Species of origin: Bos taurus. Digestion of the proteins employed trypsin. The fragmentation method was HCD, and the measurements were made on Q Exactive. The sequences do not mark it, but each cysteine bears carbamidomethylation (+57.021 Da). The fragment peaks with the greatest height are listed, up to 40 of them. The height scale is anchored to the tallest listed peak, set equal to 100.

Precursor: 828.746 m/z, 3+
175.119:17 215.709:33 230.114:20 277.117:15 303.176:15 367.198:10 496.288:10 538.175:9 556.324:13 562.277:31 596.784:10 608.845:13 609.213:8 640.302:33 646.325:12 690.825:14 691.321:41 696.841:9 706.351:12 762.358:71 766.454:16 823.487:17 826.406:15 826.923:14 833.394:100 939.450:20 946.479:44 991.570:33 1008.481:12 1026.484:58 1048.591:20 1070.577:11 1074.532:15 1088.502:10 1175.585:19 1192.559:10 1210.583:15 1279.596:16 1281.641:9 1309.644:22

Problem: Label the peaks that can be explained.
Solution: [(175.119, "y1 +R"), (303.176, "y2 +Q"), (562.277, "y4 +CV"), (691.321, "y5 +E"), (762.358, "y6 +A"), (833.394, "y7 +A"), (946.479, "y8 +L"), (1074.532, "y9 +Q"), (1175.585, "y10 +T"), (939.450, "b7"), (1026.484, "b8 +S"), (1210.583, "b10 +PS"), (1309.644, "b11 +V"), (1008.481, "b8-H2O"), (1192.559, "b10-H2O"), (596.784, "b10-H2O^2"), (646.325, "b11-H2O^2"), (696.841, "b12-H2O^2"), (1281.641, "a11"), (230.114, "internal TQ")]

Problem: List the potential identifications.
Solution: VYYREDLSPSVTQLAAECVQR
Estimated confidence: 0.99

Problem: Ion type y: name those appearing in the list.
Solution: y1, y2, y4, y5, y6, y7, y8, y9 and y10.

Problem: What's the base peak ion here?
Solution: Peak at m/z 833.394, assigned y7: the last 7 residues (AAECVQR), charge 1+.

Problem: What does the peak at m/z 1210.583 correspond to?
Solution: m/z 1210.583: b10, the first 10 residues (VYYREDLSPS), charge 1+.

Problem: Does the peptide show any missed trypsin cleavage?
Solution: Yes: after R4 (1 in all).